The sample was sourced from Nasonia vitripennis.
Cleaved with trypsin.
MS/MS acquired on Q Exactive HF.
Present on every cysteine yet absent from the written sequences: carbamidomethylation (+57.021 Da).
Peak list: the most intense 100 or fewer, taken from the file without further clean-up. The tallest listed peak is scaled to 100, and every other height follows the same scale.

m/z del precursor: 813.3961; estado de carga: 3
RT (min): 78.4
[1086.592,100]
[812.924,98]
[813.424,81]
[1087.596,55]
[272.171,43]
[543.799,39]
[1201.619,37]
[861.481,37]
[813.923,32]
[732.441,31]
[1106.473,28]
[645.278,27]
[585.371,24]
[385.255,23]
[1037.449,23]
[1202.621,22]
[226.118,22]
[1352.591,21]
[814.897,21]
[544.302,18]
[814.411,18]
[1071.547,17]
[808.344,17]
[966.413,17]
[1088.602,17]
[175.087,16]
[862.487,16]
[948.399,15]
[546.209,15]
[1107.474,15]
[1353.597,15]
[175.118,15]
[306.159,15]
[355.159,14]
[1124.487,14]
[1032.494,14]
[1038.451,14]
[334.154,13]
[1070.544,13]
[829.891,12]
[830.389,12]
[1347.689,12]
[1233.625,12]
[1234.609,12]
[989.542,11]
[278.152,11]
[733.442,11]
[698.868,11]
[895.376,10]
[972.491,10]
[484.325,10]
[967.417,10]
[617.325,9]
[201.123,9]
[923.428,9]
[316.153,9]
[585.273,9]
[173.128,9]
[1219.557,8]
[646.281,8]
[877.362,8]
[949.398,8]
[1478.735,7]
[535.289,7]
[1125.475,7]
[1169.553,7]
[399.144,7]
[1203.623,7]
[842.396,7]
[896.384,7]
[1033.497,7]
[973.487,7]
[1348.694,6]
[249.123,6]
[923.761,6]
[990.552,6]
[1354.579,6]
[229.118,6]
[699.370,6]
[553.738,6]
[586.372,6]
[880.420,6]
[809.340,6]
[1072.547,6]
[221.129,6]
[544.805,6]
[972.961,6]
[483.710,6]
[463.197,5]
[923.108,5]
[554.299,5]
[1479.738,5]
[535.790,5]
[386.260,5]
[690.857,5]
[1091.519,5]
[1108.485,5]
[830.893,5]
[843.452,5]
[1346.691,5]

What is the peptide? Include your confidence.
CTHFVYSAASIDPQEFTVIPR, confident

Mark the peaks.
* 173.13 = internal SI-28
* 175.12 = y1
* 201.12 = internal SI
* 221.13 = internal FT-28
* 226.12 = internal PQ
* 229.12 = internal ID
* 249.12 = internal FT
* 272.17 = y2
* 355.16 = internal PQE
* 385.26 = y3
* 386.26 = y3 M+1
* 399.14 = b3
* 483.71 = b8(2+)
* 484.33 = y4
* 535.29 = y9-17(2+)
* 535.79 = y9-17(2+) M+1
* 543.80 = y9(2+)
* 544.30 = y9(2+) M+1
* 544.81 = y9(2+) M+2
* 546.21 = b4
* 553.74 = b10-18(2+)
* 585.37 = y5
* 586.37 = y5 M+1
* 645.28 = b5
* 646.28 = b5 M+1
* 732.44 = y6
* 733.44 = y6 M+1
* 808.34 = b6
* 809.34 = b6 M+1
* 861.48 = y7
* 862.49 = y7 M+1
* 877.36 = b7-18
* 895.38 = b7
* 896.38 = b7 M+1
* 948.40 = b8-18
* 949.40 = b8-18 M+1
* 966.41 = b8
* 967.42 = b8 M+1
* 989.54 = y8
* 990.55 = y8 M+1
* 1037.45 = b9
* 1038.45 = b9 M+1
* 1086.59 = y9
* 1087.60 = y9 M+1
* 1088.60 = y9 M+2
* 1106.47 = b10-18
* 1107.47 = b10-18 M+1
* 1108.49 = b10-18 M+2
* 1124.49 = b10
* 1201.62 = y10
* 1202.62 = y10 M+1
* 1203.62 = y10 M+2
* 1219.56 = b11-18
* 1352.59 = b12
* 1353.60 = b12 M+1

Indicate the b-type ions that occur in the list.
b3, b4, b5, b6, b7, b8, b9, b10 and b12.